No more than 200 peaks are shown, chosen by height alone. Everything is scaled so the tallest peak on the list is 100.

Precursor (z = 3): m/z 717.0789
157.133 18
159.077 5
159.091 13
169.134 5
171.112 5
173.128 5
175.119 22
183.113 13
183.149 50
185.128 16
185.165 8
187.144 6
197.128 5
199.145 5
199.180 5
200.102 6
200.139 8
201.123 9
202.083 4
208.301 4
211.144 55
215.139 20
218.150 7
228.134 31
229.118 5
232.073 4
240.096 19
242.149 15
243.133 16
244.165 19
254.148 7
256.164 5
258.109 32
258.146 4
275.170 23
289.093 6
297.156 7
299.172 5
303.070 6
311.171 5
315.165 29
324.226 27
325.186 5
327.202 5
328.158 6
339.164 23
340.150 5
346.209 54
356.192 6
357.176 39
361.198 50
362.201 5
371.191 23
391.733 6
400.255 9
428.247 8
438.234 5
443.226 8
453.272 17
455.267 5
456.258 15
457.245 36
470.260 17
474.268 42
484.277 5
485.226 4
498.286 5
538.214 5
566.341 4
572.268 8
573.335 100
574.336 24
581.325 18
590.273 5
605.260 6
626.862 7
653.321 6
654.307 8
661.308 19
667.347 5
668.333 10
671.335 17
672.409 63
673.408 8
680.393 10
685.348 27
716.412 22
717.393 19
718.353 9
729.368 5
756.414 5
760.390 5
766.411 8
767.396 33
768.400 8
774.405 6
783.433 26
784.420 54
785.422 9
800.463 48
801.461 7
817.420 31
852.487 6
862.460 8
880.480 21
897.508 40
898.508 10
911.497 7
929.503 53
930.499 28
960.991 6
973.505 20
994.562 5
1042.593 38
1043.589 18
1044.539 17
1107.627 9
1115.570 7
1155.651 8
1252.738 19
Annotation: y6 (672.41), y7 (800.46), y8 (929.50), y9 (1042.59), y10 (1155.65), y11 (1252.74), y11++ (626.86), b2 (201.12), b3 (315.17), b4 (428.25), b6 (671.34), b7 (784.42), b8 (897.51), b9 (994.56), b10 (1107.63), y4-NH3 (443.23), y7-NH3 (783.43), y8-H2O (911.50), y8-H2O++ (456.26), y15-H2O++ (852.49), b2-H2O (183.11), b3-H2O (297.16), b6-H2O (653.32), b6-NH3 (654.31), b7-H2O (766.41), b7-NH3 (767.40), b8-NH3 (880.48), a2 (173.13), a4 (400.26), ILP internal (324.23), NIQ internal (356.19), IQD internal (357.18), LEQ internal (371.19), PLLE internal (453.27), IQDI internal (470.26), LLEQ internal (484.28), PLLEQ internal (581.33), y6 M+1 (673.41), b7-NH3 M+1 (768.40), b7 M+1 (785.42), y7 M+1 (801.46), b8 M+1 (898.51), y8 M+1 (930.50), y9 M+1 (1043.59)
Top candidate: ISNIQDILPLLEQIVQQGK
Confidence in the match: 0.95
Mods: none
Chemical formula: C96H165N25O30
Theoretical neutral mass: 2148.2154 Da
Precursor error: -0.3 ppm
Share of listed intensity explained: 42%
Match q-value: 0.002
Stretches of unproven order: I1-S2, Q5-D6, I14-K19

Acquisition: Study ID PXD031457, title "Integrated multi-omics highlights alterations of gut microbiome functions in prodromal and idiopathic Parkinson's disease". Proteins were digested with trypsin. Instrument: Q Exactive HF.